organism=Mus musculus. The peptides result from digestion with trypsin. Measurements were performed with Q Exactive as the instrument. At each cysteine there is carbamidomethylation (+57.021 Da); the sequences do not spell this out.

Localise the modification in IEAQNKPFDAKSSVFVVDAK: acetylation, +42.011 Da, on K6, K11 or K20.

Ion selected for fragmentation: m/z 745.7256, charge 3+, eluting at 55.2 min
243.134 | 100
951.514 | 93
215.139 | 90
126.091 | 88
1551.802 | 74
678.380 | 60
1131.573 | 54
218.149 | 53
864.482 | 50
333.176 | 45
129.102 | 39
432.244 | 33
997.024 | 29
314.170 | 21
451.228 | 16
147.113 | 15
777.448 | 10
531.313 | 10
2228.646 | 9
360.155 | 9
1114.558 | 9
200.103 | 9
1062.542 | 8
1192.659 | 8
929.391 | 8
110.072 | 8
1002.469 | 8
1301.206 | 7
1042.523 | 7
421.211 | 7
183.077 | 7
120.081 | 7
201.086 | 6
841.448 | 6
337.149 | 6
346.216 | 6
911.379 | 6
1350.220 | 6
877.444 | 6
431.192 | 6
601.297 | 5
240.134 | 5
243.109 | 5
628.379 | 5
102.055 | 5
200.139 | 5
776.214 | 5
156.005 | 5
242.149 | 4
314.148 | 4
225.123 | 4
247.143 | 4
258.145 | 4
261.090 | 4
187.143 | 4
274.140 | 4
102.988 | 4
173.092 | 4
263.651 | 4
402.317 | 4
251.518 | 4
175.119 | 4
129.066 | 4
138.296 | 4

IEAQNKPFDAK(+42.01)SSVFVVDAK, with K11 as the site. Fits K11, not K6: b10+ at 1114.558, y11+ at 1192.659 and y14+ at 1551.802. Ion evidence (y2+ at 218.149, y6+ at 678.380 and y9+ at 951.514) fits K11, not K20.

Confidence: firm
Fragment matches:
b2+ 243.134
y9+ 951.514
a2+ 215.139
immonium K(ac)-NH3 126.091
y14+ 1551.802
y6+ 678.380
y2+ 218.149
y8+ 864.482
y3+ 333.176
y1-H2O+ 129.102
y4+ 432.244
y18++ 997.024
b3+ 314.170
y1+ 147.113
y7+ 777.448
y5+ 531.313
int. PFD 360.155
b10+ 1114.558
int. AQ 200.103
y11+ 1192.659
int. SSVF 421.211
int. EA-H2O 183.077
immonium F 120.081
int. EA 201.086
int. PFDA 431.192
int. PFDAK(+42.01) 601.297
int. K(+42.01)S-H2O 240.134
int. QN 243.109
immonium E 102.055
y2-H2O+ 200.139
int. AK(+42.01) 242.149
int. AQN 314.148
b2-H2O+ 225.123
int. VF 247.143
int. K(+42.01)S 258.145
int. SSV 274.140
int. EA-CO 173.092